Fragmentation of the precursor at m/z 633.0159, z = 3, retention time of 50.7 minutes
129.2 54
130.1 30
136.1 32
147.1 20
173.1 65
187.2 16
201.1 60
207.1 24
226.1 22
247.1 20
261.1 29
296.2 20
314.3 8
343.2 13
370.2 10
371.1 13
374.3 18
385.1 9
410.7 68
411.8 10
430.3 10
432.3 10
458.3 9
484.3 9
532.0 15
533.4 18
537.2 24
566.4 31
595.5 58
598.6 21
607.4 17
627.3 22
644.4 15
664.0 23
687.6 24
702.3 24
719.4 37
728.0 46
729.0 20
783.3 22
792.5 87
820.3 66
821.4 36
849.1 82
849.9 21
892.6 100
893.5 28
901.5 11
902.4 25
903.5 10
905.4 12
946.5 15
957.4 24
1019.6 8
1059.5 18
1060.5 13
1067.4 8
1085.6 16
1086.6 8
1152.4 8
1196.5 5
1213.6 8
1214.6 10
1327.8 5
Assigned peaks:
147.1 y(1)
261.1 y(3)
374.3 y(4)
537.2 y(5)
820.3 y(7)
410.7 y(7)^2+
957.4 y(8)
1085.6 y(9)
1213.6 y(10)
607.4 y(10)^2+
664.0 y(11)^2+
728.0 y(12)^2+
792.5 y(13)^2+
849.1 y(14)^2+
566.4 y(14)^3+
892.6 y(15)^2+
595.5 y(15)^3+
201.1 b(2)
1196.5 y(10)-NH3
1059.5 b(9)-H2O
173.1 a(2)
627.3 precursor-H2O^3+
136.1 imm Y
821.4 y(7) M+1
1060.5 b(9)-H2O M+1
1086.6 y(9) M+1
Ranked matches:
1) LSLEQIQKHPWYLGGK | firm, 99%
Formula: C89H137N23O23 | Theoretical neutral mass: 1896.0258 Da | Matched intensity: 60% | Bond coverage: 13 of 15 | Protein match: Serine/threonine-protein kinase BRSK1 (Brsk1, Q5RJI5) | Position in protein: 274-289 | Protein's organism: Mus musculus | Observed mass: 1896.026 Da

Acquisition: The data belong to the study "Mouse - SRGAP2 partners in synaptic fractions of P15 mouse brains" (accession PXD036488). The sample was sourced from Mus musculus. Experimental condition: strain: Swiss; material: brain synaptic membrane fraction; time: postnatal day 15; extract: co-immunoprecipitation, on-bead tryptic digest. The peptides result from digestion with trypsin. Precursors were fragmented using HCD; instrument: Orbitrap Fusion. MS2 resolution: low (0.5 m/z tolerance).